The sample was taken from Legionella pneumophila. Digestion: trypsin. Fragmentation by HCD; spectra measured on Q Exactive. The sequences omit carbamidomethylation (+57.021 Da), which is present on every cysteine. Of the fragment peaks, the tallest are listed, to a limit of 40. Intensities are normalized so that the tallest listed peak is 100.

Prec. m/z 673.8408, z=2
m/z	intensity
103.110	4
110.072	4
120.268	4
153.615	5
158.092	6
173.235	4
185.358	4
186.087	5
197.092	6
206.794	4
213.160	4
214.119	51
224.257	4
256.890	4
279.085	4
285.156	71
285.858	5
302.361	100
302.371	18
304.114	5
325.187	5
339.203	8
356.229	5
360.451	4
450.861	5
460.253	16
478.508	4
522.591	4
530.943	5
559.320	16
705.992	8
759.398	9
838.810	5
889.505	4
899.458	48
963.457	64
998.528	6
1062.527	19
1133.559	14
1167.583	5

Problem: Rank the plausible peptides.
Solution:
1. VNAVGM[Oxidation]AEVGVER: 0.99

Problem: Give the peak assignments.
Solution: 158.092 is y1-NH3 | 186.087 is internal-NA | 197.092 is b2-NH3 | 214.119 is b2 | 285.156 is b3 | 460.253 is y4 | 559.320 is y5 | 759.398 is y7 | 899.458 is y9-CH4SO | 963.457 is y9 | 998.528 is y10-CH4SO | 1062.527 is y10 | 1133.559 is y11